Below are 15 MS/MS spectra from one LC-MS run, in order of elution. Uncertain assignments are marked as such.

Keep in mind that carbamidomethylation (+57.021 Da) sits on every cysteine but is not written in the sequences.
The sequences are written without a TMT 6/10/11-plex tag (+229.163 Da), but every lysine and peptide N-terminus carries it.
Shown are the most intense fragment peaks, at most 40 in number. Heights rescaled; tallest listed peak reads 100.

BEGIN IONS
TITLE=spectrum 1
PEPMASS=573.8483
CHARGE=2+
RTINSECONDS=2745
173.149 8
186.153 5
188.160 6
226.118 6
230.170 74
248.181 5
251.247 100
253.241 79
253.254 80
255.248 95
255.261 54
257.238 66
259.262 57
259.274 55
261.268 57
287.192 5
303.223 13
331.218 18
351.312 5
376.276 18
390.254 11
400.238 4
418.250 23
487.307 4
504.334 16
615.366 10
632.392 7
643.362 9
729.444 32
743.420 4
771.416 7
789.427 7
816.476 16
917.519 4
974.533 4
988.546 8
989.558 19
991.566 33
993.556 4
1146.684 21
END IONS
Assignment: TSPANAK (confidence 65%); alternatively another sequence or form (confidence 35%)
Matched peaks: 230.170 = intact tag, 729.444 = y5, 418.250 = b2, 1146.684 = parent, 331.218 = b1, 376.276 = y1, 816.476 = y6, 303.223 = a1, 390.254 = a2, 615.366 = y4-NH3, 632.392 = y4, 771.416 = b6, 400.238 = b2-H2O, 743.420 = a6, 487.307 = a3

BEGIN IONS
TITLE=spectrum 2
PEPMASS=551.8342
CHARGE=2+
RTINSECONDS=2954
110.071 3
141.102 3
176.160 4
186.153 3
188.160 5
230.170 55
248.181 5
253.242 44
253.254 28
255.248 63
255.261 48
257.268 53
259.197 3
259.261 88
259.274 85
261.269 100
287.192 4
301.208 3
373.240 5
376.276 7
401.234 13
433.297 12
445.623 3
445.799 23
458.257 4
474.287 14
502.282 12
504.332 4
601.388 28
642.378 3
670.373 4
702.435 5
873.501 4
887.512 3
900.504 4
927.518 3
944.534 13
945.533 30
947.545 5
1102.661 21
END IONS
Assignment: GNTPAGK (confidence 90%)
Modifications: only the fixed ones; Monoisotopic mass: 1101.6548 Da; Error: -0.9 ppm; Bond coverage: 6 of 6; Stretches of unproven order: none
Matched peaks: 230.170 = intact tag, 601.388 = y4, 1102.661 = parent, 474.287 = a3, 401.234 = b2, 433.297 = y2, 502.282 = b3, 376.276 = y1, 702.435 = y5, 373.240 = a2, 287.192 = b1, 504.332 = y3, 670.373 = b5, 642.378 = a5, 259.197 = a1

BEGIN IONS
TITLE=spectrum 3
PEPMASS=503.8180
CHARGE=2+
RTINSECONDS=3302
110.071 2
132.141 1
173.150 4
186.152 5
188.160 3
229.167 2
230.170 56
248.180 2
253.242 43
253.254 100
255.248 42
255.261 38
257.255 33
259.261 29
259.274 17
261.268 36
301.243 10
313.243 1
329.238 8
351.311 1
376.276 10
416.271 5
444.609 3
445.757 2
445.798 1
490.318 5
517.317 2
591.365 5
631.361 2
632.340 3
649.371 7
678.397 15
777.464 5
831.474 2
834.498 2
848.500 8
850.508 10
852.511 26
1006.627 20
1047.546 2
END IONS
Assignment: none found

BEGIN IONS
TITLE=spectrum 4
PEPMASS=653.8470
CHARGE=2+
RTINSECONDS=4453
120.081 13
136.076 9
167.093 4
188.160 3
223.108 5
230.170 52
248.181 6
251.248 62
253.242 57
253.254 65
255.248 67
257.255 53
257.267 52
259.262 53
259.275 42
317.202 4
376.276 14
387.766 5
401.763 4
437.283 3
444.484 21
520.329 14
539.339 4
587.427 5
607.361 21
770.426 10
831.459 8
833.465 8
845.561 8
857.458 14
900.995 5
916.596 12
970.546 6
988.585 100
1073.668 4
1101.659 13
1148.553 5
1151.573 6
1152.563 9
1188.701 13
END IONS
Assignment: none found

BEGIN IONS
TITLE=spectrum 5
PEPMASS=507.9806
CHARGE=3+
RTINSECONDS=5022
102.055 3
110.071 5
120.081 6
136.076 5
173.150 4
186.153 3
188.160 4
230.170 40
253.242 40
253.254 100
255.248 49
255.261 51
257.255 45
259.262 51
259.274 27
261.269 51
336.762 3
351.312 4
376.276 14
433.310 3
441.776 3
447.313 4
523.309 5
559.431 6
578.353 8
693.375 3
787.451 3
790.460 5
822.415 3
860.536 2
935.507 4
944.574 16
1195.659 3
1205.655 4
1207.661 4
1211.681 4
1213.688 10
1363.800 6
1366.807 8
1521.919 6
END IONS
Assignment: KLEDMAK (confidence 90%)
Modifications: only the fixed ones; Monoisotopic mass: 1520.9205 Da; Error: -0.3 ppm; Bond coverage: 6 of 6; Stretches of unproven order: none
Matched peaks: 230.170 = intact tag, 944.574 = b4, 376.276 = y1, 578.353 = y3, 559.431 = a1, 1521.919 = parent, 935.507 = y6, 447.313 = y2, 822.415 = y5, 693.375 = y4, 102.055 = immonium E

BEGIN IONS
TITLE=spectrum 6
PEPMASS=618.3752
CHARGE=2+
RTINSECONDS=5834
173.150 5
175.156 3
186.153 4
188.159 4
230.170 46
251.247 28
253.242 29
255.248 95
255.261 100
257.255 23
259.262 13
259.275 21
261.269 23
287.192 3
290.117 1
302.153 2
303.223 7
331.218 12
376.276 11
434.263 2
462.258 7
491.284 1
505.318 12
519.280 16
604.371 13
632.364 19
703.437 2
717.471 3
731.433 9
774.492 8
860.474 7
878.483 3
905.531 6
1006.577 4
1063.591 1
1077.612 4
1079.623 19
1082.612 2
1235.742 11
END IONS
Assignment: TMGLVEK (confidence 90%)
Modifications: only the fixed ones; Monoisotopic mass: 1234.7361 Da; Error: -0.2 ppm; Bond coverage: 6 of 6; Stretches of unproven order: none
Matched peaks: 230.170 = intact tag, 632.364 = b4, 519.280 = b3, 604.371 = a4, 331.218 = b1, 505.318 = y2, 376.276 = y1, 1235.742 = parent, 731.433 = b5, 774.492 = y5, 462.258 = b2, 860.474 = b6, 303.223 = a1, 905.531 = y6, 717.471 = y4, 434.263 = a2, 703.437 = a5, 302.153 = int MGL, 491.284 = a3

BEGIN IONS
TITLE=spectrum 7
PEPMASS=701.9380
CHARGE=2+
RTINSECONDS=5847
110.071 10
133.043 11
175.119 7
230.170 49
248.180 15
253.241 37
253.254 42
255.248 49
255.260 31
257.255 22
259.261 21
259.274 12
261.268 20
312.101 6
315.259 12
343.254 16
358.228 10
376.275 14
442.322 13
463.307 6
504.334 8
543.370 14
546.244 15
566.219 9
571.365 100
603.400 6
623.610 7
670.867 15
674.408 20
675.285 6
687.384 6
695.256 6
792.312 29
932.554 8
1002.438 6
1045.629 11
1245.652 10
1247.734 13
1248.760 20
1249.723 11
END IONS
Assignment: QLSEIVQK (confidence 90%)
Modifications: only the fixed ones; Monoisotopic mass: 1401.8597 Da; Error: +1.2 ppm; Bond coverage: 6 of 7; Stretches of unproven order: S3-E4
Matched peaks: 230.170 = intact tag, 376.275 = y1, 1045.629 = y7, 358.228 = b1, 932.554 = y6, 504.334 = y2, 687.384 = b4, 603.400 = y3

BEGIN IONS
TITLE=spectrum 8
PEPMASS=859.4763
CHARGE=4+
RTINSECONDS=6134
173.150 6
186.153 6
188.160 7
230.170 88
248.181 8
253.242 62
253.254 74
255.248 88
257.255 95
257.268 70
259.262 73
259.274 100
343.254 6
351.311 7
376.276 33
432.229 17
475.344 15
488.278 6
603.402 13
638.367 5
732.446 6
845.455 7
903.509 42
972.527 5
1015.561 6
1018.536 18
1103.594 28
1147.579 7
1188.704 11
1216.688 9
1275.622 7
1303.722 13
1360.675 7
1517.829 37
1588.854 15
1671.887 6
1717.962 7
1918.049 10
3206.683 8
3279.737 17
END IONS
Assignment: no reliable match

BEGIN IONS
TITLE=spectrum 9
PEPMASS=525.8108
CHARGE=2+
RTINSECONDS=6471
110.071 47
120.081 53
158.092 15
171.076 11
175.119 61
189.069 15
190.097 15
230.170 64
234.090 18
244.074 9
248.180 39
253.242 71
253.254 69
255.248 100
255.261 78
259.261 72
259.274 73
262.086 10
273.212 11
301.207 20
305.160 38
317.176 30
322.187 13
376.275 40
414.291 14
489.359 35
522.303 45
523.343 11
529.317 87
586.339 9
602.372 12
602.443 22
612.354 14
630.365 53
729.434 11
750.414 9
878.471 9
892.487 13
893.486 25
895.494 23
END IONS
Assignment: ALDTVFR (confidence 85%); alternatively another sequence or form (confidence 15%)
Modifications: only the fixed ones; Monoisotopic mass: 1049.6072 Da; Error: -0.2 ppm; Bond coverage: 6 of 6; Stretches of unproven order: none
Matched peaks: 529.317 = b3, 230.170 = intact tag, 175.119 = y1, 630.365 = b4, 120.081 = immonium F, 522.303 = y4, 305.160 = y2-NH3, 301.207 = b1, 158.092 = y1-NH3, 414.291 = b2, 612.354 = b4-H2O, 322.187 = y2, 602.372 = a4, 273.212 = a1, 729.434 = b5, 750.414 = y6

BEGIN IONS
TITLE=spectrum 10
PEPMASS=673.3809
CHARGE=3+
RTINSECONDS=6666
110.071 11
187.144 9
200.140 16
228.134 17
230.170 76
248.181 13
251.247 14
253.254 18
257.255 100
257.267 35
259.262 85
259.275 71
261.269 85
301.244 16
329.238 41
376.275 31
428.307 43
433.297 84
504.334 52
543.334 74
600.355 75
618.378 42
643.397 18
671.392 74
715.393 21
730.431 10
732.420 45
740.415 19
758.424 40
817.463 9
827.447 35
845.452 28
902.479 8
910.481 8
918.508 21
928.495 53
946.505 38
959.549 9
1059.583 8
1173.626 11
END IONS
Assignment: unidentified

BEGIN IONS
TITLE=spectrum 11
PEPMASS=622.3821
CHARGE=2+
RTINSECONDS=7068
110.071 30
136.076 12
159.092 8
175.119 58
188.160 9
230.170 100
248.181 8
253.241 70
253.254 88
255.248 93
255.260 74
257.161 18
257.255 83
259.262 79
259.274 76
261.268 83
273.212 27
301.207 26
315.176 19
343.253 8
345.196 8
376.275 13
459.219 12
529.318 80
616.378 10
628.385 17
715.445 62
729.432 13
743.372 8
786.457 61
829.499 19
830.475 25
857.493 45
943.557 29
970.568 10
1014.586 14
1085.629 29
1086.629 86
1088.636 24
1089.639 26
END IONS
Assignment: DILGTQLVR (confidence 85%); alternatively another sequence or form (confidence 15%)
Modifications: only the fixed ones; Monoisotopic mass: 1242.7499 Da; Error: -0.2 ppm; Bond coverage: 6 of 8; Stretches of unproven order: I2-G4
Matched peaks: 230.170 = intact tag, 175.119 = y1, 857.493 = b6, 829.499 = a6, 257.161 = y2-NH3, 628.385 = b4, 729.432 = b5, 616.378 = y5, 970.568 = b7, 345.196 = b1

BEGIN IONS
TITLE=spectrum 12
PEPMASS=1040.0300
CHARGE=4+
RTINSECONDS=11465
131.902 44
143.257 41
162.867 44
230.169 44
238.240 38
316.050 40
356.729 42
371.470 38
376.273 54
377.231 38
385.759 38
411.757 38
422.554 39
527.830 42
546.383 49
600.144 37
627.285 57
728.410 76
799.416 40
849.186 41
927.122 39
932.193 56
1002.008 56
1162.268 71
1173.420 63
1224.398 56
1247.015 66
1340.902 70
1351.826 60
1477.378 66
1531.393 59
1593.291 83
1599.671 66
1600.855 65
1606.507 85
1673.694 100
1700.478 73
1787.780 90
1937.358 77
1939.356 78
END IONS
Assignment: no reliable match

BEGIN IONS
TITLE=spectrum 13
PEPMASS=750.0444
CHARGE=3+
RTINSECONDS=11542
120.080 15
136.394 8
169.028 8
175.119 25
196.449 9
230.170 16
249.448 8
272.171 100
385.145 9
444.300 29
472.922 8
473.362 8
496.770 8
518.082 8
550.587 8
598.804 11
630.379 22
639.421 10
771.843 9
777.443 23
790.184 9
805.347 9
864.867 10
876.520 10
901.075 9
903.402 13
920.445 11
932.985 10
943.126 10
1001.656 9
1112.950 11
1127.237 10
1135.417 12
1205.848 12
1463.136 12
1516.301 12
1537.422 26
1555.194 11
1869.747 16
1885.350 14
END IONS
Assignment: LTWFVNEGIVDGWDDPR (confidence 75%); alternatively another sequence or form (confidence 25%)
Matched peaks: 272.171 = y2, 444.300 = b2, 175.119 = y1, 777.443 = b4, 630.379 = b3, 230.170 = intact tag, 120.080 = immonium F, 876.520 = b5

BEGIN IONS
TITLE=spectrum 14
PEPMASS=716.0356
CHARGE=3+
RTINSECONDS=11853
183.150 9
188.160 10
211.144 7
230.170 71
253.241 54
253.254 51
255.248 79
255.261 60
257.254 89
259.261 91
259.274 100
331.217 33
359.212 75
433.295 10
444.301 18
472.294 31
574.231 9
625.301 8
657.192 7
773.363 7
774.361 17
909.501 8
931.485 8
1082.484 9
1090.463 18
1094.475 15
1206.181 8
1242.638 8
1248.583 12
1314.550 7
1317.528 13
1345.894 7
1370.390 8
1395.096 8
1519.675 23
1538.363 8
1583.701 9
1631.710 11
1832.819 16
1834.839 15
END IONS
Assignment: no peptide assigned

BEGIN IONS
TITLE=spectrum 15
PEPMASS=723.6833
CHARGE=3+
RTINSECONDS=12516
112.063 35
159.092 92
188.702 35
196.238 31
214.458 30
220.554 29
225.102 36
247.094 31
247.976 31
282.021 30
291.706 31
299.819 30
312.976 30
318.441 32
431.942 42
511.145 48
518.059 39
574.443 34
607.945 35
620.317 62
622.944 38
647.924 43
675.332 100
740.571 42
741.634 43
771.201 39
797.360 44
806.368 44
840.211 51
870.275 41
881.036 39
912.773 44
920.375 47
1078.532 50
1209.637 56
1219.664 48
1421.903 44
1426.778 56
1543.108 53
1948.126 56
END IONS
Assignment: VACDMLDTWIDSVAMGR (confidence 60%); alternatively another sequence or form (confidence 40%)
Matched peaks: 675.332 = b4, 159.092 = immonium W, 620.317 = y6, 806.368 = b5

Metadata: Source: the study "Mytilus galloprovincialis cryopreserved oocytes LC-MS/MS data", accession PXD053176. The sample derives from Mytilus galloprovincialis. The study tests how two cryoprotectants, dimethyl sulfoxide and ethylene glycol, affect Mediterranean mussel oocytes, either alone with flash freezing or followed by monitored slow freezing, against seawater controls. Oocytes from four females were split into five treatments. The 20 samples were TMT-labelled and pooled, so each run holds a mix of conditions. Sample conditions: material: oocytes; multiplexed conditions: seawater control, DMSO 1.5 M, ethylene glycol 1.5 M, each cryoprotectant with flash freezing or monitored slow freezing; fraction: 5. The protein sample was treated with trypsin for digestion. Spectra from LTQ Orbitrap Elite.